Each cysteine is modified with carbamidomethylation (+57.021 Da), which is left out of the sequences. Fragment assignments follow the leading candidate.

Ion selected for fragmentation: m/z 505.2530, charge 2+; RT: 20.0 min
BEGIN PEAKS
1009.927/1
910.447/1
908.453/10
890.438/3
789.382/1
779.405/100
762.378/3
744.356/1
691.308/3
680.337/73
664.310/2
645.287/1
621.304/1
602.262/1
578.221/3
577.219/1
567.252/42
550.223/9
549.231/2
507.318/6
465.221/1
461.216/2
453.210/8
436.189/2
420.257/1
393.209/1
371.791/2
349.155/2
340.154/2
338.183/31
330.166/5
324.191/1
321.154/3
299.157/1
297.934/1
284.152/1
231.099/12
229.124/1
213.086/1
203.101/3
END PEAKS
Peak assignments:
338.183: y2+ +YR
453.210: y3+ +D
567.252: y4+ +N
680.337: y5+ +L
779.405: y6+ +V
908.453: y7+ +E
231.099: b2+ +TE
330.166: b3+ +V
321.154: y2-NH3+
550.223: y4-NH3+
762.378: y6-NH3+
890.438: y7-H2O+
213.086: b2-H2O+
203.101: a2+
Best match: TEVLNDYR
Posterior probability: 0.99
Precursor mass error: +3.8 ppm
Explained intensity: 87%
Bonds covered: 6 of 7
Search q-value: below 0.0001
Measured neutral mass: 1008.491 Da
Order taken from the database: Y7-R8

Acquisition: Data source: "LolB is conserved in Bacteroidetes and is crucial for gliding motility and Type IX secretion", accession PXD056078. Sample origin: Flavobacterium johnsoniae. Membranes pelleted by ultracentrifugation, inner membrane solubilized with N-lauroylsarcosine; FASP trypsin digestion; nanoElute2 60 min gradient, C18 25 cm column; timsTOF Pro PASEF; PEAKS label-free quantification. Proteolysis: trypsin. Instrument of acquisition: timsTOF Pro.